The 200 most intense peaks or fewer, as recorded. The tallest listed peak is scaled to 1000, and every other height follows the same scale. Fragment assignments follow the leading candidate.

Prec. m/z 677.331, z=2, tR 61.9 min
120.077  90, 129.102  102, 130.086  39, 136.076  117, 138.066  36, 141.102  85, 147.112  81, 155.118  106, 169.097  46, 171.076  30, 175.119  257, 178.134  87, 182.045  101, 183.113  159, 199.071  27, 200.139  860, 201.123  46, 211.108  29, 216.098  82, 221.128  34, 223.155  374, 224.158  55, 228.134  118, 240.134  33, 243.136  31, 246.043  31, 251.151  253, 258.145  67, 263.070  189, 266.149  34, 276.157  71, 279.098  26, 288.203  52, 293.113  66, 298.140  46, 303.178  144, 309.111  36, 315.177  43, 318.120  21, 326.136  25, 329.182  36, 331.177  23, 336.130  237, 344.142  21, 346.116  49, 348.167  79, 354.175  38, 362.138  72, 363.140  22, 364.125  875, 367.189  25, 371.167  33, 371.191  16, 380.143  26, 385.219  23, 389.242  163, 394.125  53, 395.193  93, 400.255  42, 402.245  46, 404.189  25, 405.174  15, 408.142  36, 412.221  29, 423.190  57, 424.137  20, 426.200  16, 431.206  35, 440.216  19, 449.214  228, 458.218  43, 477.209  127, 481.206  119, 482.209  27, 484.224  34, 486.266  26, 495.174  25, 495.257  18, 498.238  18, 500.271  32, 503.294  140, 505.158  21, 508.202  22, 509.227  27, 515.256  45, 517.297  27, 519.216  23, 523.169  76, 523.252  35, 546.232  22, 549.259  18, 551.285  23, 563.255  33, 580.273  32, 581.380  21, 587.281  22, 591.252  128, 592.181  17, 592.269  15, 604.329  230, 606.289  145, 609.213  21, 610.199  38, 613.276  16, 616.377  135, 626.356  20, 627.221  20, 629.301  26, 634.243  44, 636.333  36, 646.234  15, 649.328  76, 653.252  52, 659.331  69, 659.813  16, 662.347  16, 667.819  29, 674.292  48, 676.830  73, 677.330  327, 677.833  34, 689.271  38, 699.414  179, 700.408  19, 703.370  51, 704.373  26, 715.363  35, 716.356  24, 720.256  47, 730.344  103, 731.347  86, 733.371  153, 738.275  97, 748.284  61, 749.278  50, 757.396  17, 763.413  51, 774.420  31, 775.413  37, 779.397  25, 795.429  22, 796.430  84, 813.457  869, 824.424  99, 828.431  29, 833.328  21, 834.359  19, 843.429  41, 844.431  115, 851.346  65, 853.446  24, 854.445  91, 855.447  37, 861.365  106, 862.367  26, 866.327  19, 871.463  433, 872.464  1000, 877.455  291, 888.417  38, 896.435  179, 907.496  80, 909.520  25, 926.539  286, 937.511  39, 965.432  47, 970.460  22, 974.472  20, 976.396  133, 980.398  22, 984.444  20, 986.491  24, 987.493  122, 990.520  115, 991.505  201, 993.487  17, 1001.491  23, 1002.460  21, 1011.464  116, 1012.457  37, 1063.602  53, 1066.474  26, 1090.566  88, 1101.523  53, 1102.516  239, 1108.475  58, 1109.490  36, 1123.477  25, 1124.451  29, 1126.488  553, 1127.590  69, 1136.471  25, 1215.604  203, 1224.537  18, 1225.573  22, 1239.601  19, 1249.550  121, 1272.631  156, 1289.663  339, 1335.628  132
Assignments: 175.119 = y1+ +R, 288.203 = y2+ +L, 402.245 = y3+ +N, 503.294 = y4+ +T, 616.377 = y5+ +I, 763.413 = y6+ +M(ox), 877.455 = y7+ +N, 1127.590 = y9+ +HI, 364.125 = b3+ +(pyro)-QDH, 477.209 = b4+ +I, 591.252 = b5+ +N, 385.219 = y3-NH3+, 486.266 = y4-NH3+, 699.414 = y6-CH4SO+, 813.457 = y7-CH4SO+, 926.539 = y8-CH4SO+, 1063.602 = y9-CH4SO+, 346.116 = b3-H2O+, 674.292 = b6-CH4SO+, 888.417 = b8-CH4SO+, 1002.460 = b9-CH4SO+, 199.071 = a2+, 336.130 = a3+, 449.214 = a4+, 563.255 = a5+, 677.330 = precursor++, 677.833 = precursor++ M+1
Possible sequences:
  (pyro)-QDHINM(ox)ITNLR (99%)
Modified residues: cyclisation to pyroglutamate on the N-terminus and oxidation on M6
Molecular formula: C56H92N18O19S
Calculated mass: 1352.6507 Da
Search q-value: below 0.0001
Order not shown by the fragments: Q1-D2
Apparently also in the isolation window: NIDDYESQLEK, charge 2, m/z 677.31; its peaks: 147.112 = y1+, 228.134 = b2+, 276.157 = y2+, 389.242 = y3+, 517.297 = y4+, 604.329 = y5+, 733.371 = y6+, 896.435 = y7+, 1011.464 = y8+, 1126.488 = y9+

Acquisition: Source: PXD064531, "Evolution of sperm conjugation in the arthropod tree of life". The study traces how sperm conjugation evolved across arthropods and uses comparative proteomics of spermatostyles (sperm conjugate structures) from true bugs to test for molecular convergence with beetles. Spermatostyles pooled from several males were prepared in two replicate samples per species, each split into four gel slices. Sample details: organism: Cuerna striata; material: spermatostyles (pooled from several males); extract: SDS-PAGE gel slice, in-gel tryptic digest; fraction: gel slice 2. Cleaved with trypsin. For these measurements the instrument was Orbitrap Fusion Lumos.